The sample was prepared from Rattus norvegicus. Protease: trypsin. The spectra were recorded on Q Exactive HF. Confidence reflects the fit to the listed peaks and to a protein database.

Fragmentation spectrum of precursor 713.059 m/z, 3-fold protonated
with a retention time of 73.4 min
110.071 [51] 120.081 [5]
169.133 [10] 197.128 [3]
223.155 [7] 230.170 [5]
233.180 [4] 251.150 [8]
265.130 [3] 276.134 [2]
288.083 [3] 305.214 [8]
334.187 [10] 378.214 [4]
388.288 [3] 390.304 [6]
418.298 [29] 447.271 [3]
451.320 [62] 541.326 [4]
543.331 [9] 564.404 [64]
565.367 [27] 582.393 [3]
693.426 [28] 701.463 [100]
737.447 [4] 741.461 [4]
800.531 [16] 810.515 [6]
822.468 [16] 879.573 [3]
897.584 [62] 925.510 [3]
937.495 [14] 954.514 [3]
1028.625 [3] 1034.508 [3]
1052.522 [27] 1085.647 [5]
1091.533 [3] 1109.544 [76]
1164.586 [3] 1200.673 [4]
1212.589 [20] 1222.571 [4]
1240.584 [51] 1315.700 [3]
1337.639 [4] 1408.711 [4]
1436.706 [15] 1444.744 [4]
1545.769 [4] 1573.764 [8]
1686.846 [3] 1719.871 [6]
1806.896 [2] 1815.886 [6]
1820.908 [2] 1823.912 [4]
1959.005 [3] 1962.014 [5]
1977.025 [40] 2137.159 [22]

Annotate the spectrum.
  451.32 y1
  564.40 y2
  701.46 y3
  800.53 y4
  897.58 y5
  1028.63 y6
  1085.65 y7
  543.33 y7 2+
  1200.67 y8
  1315.70 y9
  1444.74 y10
  1719.87 y12
  418.30 b1
  565.37 b2
  693.43 b3
  822.47 b4
  937.50 b5
  1052.52 b6
  1109.54 b7
  1240.58 b8
  1337.64 b9
  1436.71 b10
  1573.76 b11
  1686.85 b12
  1034.51 b6-H2O
  1091.53 b7-H2O
  1222.57 b8-H2O
  390.30 a1
  1212.59 a8
  1408.71 a10
  1545.77 a11
  2137.16 prec
  169.13 int(PV-CO)
  197.13 int(PV)
  223.16 int(HL-CO)
  251.15 int(HL)
  276.13 int(FQ)
  288.08 int(DN(+0.98)G)
  334.19 int(PVH)
  447.27 int(PVHL)
  110.07 imm H
  120.08 imm F
  305.21 tag ion

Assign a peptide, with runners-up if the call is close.
(+304.21)-LFQEDN(+0.98)GMPVHLK(+304.21) (99%)

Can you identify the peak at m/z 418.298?
Identity of m/z 418.298: b1 - the first residue (L), charge 1+.